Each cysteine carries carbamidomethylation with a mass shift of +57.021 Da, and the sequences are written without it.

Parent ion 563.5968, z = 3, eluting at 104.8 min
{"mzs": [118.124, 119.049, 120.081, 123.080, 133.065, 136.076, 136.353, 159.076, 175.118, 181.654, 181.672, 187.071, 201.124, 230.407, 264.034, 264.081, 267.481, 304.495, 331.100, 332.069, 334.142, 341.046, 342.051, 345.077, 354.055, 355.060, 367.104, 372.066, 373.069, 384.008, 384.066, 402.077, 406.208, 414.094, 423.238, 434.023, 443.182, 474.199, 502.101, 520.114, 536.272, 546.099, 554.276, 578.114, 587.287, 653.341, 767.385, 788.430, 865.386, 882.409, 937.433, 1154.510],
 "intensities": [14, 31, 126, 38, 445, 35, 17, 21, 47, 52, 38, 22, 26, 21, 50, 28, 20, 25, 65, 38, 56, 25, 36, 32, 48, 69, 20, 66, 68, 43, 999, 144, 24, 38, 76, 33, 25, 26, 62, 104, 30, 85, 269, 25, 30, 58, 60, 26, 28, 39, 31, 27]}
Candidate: FADALSMADNVMTFR
Estimated confidence: 0.99
Other possibilities: none in contention
PTMs: none
Mass error: -0.7 ppm
Bonds covered: 7 of 14
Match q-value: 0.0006
Taxon: Mycobacterium tuberculosis
Labelled peaks: y1 (175.118) | y3 (423.238) | y4 (554.276) | y5 (653.341) | y6 (767.385) | y7 (882.409) | b3 (334.142) | y3-NH3 (406.208) | y4-H2O (536.272) | y7-NH3 (865.386) | y10-NH3 (1154.510) | b6-H2O (587.287) | imm(F) (120.081)

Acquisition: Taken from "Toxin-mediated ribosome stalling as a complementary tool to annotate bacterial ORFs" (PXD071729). In terms of species, the sample is from Mycobacterium tuberculosis H37Rv. The peptides come from proteins digested with trypsin. Spectra were acquired on Orbitrap Eclipse.